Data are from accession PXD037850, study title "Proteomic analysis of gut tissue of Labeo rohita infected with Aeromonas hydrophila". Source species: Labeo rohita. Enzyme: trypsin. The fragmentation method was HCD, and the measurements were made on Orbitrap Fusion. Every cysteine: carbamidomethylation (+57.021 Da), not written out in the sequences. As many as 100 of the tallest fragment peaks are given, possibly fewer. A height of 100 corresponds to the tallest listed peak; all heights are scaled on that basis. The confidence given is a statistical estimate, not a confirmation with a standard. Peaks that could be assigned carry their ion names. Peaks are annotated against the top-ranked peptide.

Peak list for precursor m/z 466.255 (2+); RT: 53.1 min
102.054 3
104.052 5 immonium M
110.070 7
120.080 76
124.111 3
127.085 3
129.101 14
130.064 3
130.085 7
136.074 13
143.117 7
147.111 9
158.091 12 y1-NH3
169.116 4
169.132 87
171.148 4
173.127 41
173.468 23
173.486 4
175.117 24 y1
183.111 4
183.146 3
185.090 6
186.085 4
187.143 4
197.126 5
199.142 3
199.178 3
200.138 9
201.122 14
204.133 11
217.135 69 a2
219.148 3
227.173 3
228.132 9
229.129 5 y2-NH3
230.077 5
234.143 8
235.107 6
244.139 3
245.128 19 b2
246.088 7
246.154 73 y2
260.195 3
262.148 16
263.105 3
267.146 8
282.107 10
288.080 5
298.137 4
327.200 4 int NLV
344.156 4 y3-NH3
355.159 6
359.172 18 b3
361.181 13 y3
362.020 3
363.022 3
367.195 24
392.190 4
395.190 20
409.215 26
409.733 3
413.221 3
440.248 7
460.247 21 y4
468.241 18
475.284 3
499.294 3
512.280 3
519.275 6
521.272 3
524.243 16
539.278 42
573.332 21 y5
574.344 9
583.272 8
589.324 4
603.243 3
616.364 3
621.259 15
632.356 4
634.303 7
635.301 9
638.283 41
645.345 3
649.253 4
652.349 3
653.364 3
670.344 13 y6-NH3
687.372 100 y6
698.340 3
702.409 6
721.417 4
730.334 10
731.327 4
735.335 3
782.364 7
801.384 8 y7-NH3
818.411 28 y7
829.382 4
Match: LMNLVDAR, probability 0.99
Elemental formula: C39H70N12O12S; Monoisotopic mass: 930.4957 Da; Intensity explained: 35%; Bonds covered: 7 of 7; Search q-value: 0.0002; Neutral mass: 930.495 Da